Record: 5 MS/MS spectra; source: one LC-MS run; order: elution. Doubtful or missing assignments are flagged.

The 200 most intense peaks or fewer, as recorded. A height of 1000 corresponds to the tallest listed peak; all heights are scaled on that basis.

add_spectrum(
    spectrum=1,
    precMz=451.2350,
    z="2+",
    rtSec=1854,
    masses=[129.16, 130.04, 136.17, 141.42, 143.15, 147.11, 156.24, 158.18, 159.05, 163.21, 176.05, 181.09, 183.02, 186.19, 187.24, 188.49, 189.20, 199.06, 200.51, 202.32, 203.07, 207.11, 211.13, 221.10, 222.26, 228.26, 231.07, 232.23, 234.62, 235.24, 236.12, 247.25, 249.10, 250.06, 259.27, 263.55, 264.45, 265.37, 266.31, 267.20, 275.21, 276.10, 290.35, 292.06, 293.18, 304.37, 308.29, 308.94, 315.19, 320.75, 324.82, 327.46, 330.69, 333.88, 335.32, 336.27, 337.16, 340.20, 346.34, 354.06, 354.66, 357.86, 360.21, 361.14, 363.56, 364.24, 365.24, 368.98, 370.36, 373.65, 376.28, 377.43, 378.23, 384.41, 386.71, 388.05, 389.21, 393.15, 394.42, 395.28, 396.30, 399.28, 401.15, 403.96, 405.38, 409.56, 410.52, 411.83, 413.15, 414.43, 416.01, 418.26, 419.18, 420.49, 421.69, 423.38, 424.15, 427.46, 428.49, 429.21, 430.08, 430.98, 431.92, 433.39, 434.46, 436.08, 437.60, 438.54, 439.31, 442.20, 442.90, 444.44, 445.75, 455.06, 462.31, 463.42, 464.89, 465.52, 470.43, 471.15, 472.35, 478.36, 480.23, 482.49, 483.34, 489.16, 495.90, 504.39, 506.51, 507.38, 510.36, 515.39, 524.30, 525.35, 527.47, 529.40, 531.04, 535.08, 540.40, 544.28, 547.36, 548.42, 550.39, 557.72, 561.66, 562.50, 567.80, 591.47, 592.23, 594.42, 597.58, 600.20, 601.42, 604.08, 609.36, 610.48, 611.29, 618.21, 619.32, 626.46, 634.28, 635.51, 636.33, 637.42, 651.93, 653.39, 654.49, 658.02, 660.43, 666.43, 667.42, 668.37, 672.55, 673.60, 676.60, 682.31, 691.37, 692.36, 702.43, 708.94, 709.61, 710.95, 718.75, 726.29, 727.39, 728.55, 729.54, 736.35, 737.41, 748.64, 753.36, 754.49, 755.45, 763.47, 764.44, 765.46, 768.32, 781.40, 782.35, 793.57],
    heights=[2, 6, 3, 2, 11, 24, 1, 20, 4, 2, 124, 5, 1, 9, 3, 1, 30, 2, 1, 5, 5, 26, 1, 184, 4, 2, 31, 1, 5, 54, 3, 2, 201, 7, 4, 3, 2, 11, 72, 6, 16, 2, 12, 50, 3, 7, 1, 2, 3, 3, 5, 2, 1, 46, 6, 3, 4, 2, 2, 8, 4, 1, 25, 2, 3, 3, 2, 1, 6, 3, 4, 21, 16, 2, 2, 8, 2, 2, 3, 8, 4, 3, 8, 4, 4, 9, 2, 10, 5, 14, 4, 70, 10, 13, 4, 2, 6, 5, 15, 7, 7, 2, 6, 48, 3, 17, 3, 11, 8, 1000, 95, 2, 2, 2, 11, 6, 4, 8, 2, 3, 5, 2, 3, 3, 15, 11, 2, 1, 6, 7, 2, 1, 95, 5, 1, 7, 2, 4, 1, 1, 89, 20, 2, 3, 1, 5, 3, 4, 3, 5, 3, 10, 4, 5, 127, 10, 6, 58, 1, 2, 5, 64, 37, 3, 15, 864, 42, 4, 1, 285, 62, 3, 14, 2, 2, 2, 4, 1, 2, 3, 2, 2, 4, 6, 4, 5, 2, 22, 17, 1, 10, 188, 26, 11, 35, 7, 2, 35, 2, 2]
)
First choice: FTEEELK[+6.0201]
Certainty: low, 50%
Not ruled out: FTEEEIK[+6.0201] (low, 50%)
These differ only by I and L, which have the same mass.
Annotation (first sequence): 221.10 (a2) | 231.07 (b2-18) | 249.10 (b2) | 266.31 (y2) | 360.21 (b3-18) | 361.14 (b3-18 13C) | 442.20 (precursor-18^2) | 524.30 (y4) | 525.35 (y4 13C) | 618.21 (b5-18) | 619.32 (b5-18 13C) | 635.51 (y5-18) | 653.39 (y5) | 654.49 (y5 13C) | 736.35 (y6-18) | 754.49 (y6) | 755.45 (y6 13C)

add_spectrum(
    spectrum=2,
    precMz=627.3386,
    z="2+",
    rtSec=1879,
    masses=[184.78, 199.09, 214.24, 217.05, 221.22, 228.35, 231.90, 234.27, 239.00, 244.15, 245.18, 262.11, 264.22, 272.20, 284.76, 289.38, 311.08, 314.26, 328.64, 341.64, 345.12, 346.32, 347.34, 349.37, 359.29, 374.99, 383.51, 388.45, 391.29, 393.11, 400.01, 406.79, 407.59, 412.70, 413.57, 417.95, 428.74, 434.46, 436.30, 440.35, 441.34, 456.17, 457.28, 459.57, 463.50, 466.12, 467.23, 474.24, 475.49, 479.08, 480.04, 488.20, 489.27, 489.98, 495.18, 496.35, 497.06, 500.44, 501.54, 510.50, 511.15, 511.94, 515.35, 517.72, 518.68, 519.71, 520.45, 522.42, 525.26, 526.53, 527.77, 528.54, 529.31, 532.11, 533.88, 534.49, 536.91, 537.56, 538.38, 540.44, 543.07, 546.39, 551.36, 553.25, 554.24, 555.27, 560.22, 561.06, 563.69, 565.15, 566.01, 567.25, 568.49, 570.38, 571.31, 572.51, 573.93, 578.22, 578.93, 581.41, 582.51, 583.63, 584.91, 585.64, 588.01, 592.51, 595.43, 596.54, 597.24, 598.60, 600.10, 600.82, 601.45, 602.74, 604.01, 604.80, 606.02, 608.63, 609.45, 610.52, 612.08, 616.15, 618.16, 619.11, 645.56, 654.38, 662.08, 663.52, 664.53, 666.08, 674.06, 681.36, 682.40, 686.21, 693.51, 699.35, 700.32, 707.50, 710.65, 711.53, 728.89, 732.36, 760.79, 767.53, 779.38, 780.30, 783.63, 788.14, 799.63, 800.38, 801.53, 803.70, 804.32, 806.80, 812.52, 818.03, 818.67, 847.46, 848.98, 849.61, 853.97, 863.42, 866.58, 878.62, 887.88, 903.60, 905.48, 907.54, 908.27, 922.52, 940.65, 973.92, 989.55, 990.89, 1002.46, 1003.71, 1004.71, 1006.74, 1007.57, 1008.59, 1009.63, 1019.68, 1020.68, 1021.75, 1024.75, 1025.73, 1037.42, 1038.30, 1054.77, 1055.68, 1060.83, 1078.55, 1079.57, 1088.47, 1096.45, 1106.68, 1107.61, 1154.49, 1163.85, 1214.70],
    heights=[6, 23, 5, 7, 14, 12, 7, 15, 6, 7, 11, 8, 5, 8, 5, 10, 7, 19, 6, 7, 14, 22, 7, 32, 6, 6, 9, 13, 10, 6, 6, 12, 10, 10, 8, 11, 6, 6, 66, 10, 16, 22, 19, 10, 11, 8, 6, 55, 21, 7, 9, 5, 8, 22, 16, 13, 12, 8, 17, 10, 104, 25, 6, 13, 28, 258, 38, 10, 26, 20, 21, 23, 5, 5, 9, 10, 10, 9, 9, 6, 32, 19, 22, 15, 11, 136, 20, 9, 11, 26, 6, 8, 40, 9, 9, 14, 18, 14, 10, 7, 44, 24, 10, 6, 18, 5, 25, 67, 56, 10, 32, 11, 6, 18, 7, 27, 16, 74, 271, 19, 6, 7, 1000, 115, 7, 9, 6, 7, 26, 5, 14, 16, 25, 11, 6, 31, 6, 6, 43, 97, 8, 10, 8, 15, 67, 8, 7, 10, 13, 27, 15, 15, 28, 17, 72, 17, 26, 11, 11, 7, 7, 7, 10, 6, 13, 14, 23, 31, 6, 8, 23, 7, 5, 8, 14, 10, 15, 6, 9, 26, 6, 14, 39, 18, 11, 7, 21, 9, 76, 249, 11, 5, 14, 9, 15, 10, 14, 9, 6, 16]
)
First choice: VVDQTGVLSDSK[+6.0201]
Certainty: very high, 99%
Matched intensity: 36%
Source protein: Ubiquitin carboxyl-terminal hydrolase 2 (UBP2, Q01476)
Annotation: 199.09 (b2) | 519.71 (y10-18^2 or y10-17^2) | 525.26 (b5-18) | 528.54 (y10^2) | 555.27 (y5) | 618.16 (precursor-18^2) | 682.40 (b7-17) | 699.35 (b7) | 700.32 (b7 13C) | 711.53 (y7) | 940.65 (y9) | 1055.68 (y10)

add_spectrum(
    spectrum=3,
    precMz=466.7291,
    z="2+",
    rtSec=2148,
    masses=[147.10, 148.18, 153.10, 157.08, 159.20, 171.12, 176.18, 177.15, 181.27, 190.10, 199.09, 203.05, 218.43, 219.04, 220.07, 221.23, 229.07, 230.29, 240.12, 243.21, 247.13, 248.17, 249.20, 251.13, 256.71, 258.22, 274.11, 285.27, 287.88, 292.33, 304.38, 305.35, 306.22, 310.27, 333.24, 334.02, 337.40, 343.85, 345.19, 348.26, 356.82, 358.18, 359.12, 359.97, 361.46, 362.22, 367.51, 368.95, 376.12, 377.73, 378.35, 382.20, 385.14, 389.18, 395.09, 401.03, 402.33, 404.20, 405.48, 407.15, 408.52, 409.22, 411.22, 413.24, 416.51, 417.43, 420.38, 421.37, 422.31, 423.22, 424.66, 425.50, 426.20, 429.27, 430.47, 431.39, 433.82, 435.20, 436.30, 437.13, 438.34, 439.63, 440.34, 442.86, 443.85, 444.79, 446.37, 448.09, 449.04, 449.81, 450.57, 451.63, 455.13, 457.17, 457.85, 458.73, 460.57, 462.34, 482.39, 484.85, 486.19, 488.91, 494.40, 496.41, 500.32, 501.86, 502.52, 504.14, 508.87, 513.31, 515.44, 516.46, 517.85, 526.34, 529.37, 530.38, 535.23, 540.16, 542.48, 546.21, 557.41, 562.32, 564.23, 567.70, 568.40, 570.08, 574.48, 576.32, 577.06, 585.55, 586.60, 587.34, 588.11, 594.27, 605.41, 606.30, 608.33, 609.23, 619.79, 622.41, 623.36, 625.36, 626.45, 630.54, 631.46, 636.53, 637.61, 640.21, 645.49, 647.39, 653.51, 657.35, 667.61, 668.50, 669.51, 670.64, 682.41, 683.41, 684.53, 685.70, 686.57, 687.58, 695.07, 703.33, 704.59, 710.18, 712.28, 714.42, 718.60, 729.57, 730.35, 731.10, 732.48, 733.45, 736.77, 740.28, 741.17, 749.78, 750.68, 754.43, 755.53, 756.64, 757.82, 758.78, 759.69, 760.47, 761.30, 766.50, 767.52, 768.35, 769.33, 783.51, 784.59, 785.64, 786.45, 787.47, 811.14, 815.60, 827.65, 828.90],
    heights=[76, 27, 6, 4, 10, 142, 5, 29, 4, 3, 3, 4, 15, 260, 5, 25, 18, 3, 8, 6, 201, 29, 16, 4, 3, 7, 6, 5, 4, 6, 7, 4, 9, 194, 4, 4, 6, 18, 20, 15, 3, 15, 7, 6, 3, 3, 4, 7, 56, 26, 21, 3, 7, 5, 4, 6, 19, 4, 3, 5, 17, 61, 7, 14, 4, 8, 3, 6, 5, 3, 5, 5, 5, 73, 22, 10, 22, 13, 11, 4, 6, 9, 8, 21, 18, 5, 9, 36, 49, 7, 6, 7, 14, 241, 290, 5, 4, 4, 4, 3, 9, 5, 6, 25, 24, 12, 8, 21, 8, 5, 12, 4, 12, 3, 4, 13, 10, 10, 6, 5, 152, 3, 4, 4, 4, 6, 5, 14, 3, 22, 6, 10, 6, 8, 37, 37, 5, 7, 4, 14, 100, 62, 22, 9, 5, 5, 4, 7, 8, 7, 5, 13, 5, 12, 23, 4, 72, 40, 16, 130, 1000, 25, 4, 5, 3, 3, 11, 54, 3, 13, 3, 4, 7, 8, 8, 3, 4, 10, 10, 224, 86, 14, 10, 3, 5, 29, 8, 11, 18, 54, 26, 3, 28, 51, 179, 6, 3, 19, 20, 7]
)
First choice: DMEQLYK[+6.0201]
Certainty: high, 95%
Matched intensity: 39%
Source protein: NADPH-dependent alpha-keto amide reductase (YDL124W, Q07551)
Annotation: 219.04 (a2) | 247.13 (b2) | 376.12 (b3) | 409.22 (y6^2) | 429.27 (y3) | 430.47 (y3 13C) | 457.85 (precursor-18^2) | 504.14 (b4) | 557.41 (y4) | 686.57 (y5) | 687.58 (y5 13C)

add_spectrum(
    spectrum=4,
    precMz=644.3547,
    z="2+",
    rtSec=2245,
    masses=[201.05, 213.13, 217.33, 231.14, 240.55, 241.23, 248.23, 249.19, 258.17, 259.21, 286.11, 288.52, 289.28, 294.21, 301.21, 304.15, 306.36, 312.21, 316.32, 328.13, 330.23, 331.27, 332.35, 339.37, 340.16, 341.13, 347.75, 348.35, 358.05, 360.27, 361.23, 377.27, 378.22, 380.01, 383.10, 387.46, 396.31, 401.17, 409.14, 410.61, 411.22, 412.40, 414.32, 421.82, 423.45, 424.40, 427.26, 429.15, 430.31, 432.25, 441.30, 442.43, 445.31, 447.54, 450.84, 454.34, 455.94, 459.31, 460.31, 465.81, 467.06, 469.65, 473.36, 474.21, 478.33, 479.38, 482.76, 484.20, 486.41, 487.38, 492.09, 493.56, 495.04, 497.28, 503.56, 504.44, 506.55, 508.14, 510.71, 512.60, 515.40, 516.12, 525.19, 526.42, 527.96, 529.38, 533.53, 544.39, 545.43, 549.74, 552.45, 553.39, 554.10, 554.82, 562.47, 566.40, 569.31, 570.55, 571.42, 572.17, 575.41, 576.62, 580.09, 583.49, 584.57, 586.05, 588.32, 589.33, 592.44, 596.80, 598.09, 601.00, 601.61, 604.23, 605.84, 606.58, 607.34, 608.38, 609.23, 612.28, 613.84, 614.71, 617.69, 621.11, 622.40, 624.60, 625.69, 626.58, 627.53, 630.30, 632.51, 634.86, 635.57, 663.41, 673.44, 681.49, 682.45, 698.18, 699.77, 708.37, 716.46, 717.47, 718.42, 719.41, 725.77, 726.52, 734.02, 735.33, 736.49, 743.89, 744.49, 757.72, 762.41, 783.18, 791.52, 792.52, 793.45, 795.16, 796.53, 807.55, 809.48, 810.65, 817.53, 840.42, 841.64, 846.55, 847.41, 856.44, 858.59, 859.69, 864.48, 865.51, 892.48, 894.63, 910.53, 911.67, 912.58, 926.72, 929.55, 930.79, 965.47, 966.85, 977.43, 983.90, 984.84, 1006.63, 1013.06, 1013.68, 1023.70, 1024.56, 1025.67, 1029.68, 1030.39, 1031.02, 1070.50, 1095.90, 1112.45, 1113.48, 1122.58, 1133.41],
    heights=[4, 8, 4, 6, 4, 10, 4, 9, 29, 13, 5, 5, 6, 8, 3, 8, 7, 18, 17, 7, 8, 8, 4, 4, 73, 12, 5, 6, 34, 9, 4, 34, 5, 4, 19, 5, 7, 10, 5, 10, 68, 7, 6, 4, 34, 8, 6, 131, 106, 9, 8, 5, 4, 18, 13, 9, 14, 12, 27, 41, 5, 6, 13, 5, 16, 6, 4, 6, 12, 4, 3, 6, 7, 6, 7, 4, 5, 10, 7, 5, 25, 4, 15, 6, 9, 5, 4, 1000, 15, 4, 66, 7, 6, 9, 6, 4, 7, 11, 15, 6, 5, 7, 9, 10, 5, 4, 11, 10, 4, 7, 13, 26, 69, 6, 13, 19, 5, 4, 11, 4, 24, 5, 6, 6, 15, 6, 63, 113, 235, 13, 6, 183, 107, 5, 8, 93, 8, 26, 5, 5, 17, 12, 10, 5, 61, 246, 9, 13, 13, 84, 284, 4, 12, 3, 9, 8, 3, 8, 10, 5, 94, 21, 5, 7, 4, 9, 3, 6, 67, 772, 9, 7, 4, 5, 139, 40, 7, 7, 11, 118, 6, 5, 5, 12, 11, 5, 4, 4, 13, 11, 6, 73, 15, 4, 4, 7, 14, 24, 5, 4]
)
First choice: EEVAPLVPSANR[+6.0201]
Certainty: low, 40%
Annotation: 340.16 (b3-18) | 411.22 (b4-18) | 412.40 (b4-18 13C) | 429.15 (b4) | 465.81 (y9^2) | 515.40 (y10^2) | 635.57 (precursor-18^2) | 744.49 (y7-18) | 859.69 (y8) | 930.79 (y9) | 1029.68 (y10)

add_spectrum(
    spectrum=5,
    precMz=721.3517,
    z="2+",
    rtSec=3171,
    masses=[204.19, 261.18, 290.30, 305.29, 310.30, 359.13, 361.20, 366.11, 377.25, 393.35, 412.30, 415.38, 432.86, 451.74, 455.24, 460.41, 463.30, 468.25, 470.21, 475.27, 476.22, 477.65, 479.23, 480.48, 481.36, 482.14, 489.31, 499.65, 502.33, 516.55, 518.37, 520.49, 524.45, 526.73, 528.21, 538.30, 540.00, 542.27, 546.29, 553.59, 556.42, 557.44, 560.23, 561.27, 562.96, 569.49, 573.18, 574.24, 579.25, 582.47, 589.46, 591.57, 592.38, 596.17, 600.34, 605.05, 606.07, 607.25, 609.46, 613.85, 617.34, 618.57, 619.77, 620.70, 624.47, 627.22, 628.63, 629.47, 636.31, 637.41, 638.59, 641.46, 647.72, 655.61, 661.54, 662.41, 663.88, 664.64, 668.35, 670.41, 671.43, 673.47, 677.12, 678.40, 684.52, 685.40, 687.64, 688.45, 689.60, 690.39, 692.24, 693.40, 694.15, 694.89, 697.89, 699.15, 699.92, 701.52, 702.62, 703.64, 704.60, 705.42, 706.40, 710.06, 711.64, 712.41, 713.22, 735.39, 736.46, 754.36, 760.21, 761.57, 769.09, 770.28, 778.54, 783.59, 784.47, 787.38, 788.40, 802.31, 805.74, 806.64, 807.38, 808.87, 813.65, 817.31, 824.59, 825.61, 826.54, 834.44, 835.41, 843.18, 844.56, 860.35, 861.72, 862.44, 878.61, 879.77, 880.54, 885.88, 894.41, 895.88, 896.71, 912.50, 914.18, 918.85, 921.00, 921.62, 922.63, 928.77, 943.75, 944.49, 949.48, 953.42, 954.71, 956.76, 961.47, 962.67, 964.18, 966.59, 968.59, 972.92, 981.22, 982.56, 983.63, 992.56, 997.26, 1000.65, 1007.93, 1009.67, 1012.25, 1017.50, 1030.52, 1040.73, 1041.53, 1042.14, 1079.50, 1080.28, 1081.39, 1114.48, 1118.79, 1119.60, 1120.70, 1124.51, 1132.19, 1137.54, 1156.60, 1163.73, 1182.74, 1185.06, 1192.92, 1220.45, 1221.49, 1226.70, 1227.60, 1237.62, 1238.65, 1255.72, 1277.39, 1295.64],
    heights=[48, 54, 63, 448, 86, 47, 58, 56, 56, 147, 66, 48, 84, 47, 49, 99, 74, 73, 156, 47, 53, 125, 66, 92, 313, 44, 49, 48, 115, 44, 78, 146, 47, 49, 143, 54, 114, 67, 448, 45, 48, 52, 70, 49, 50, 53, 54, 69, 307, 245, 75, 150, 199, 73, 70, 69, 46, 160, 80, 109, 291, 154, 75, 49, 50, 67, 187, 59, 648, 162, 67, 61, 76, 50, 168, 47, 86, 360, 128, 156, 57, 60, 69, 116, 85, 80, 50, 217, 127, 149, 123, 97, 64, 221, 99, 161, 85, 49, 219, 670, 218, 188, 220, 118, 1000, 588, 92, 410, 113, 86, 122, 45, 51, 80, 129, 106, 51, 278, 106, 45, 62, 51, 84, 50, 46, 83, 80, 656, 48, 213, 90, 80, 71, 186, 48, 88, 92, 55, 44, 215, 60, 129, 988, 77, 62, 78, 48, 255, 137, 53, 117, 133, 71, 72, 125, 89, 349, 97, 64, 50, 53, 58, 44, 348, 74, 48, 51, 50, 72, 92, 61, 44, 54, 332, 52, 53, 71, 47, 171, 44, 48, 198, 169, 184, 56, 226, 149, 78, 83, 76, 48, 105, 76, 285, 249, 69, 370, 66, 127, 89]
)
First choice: GMEDIANETGLTGK[+6.0201]
Certainty: very high, 99%
Matched intensity: 16%
Source protein: TATA-binding protein-associated factor MOT1 (MOT1, P32333)
Annotation: 290.30 (a3) | 481.36 (y5) | 518.37 (a5) | 528.21 (b5-18) | 546.29 (b5) | 582.47 (y6) | 617.34 (b6) | 825.61 (y8) | 826.54 (y8 13C) | 860.35 (b8) | 896.71 (y9) | 944.49 (b9-17) | 961.47 (b9) | 1009.67 (y10)

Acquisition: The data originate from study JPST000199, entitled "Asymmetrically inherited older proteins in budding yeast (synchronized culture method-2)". Sample source (organism): Saccharomyces cerevisiae. The study seeks yeast proteins whose older copies are preferentially retained by mother cells at division, which may contribute to replicative aging. Virgin G1 cells were grown through one synchronized cycle while newly synthesized proteins were labelled with stable-isotope amino acids; mother and daughter cells were then separated and their proteomes analysed in three datasets, each fractionated. Recorded for this sample: run type: fraction series; material: daughter cells; time: one synchronized cell cycle from virgin G1 cells; fraction: 2. Peptides were generated by digestion with trypsin. The spectra were recorded on LTQ Orbitrap. Fragment m/z values are accurate only to about 0.5.